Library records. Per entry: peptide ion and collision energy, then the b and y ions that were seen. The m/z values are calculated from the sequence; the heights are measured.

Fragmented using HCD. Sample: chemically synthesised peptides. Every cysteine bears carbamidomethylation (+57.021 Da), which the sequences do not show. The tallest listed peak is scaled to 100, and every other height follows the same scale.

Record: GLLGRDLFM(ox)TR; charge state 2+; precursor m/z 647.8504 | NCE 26
1) 171.113 <8> b2
2) 175.119 <53> y1
3) 276.167 <14> y2
4) 497.319 <9> b5
5) 570.270 <7> y4
6) 612.346 <100> b6
7) 683.354 <70> y5
8) 725.430 <8> b7
9) 798.381 <30> y6
10) 872.499 <31> b8
11) 1019.534 <17> b9

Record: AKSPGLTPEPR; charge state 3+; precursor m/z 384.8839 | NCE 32
1) 175.119 <21> y1
2) 200.139 <7> b2
3) 249.637 <28> y4++
4) 272.172 <100> y2
5) 287.171 <3> b3
6) 300.161 <2> y5++
7) 328.192 <2> b7++
8) 385.214 <2> y7++
9) 401.214 <8> y3
10) 441.240 <7> b9++
11) 441.246 <7> b5
12) 498.267 <85> y4
13) 554.330 <12> b6
14) 599.315 <6> y5

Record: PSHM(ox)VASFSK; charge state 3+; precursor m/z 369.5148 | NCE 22
1) 147.113 <22> y1
2) 161.579 <8> b3++
3) 185.092 <2> b2
4) 191.110 <2> y3++
5) 234.145 <29> y2
6) 234.626 <5> y4++
7) 235.097 <47> b4++
8) 270.145 <3> y5++
9) 284.631 <85> b5++
10) 319.679 <3> y6++
11) 320.150 <39> b6++
12) 322.151 <27> b3
13) 363.666 <11> b7++
14) 381.213 <19> y3
15) 393.197 <18> y7++
16) 437.200 <4> b8++
17) 461.726 <8> y8++
18) 468.245 <100> y4
19) 469.186 <28> b4
20) 480.716 <6> b9++
21) 505.242 <77> y9++
22) 539.282 <88> y5
23) 568.255 <13> b5
24) 638.351 <18> y6
25) 726.324 <6> b7
26) 785.386 <6> y7
27) 873.392 <3> b8

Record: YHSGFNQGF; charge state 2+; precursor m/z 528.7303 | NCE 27
1) 166.086 <100> y1
2) 223.108 <72> y2
3) 301.130 <32> b2
4) 351.166 <7> y3
5) 353.651 <19> b6++
6) 388.162 <6> b3
7) 417.680 <14> b7++
8) 445.183 <6> b4
9) 446.191 <15> b8++
10) 465.209 <2> y4
11) 592.251 <30> b5
12) 706.294 <49> b6
13) 756.331 <3> y7
14) 834.353 <62> b7
15) 891.374 <50> b8

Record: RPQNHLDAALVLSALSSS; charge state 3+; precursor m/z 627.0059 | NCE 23
1) 193.082 <40> y2
2) 280.114 <26> y3
3) 317.164 <2> b5++
4) 373.706 <7> b6++
5) 393.198 <9> y4
6) 431.220 <8> b7++
7) 464.235 <3> y5
8) 466.738 <6> b8++
9) 502.257 <30> b9++
10) 551.267 <3> y6
11) 558.799 <58> b10++
12) 608.333 <100> b11++
13) 633.322 <2> b5
14) 664.351 <3> y7
15) 664.875 <83> b12++
16) 708.391 <55> b13++
17) 743.910 <47> b14++
18) 763.420 <2> y8
19) 800.452 <53> b15++
20) 843.968 <43> b16++
21) 947.541 <2> y10
22) 1003.507 <4> b9
23) 1116.591 <5> b10
24) 1215.659 <4> b11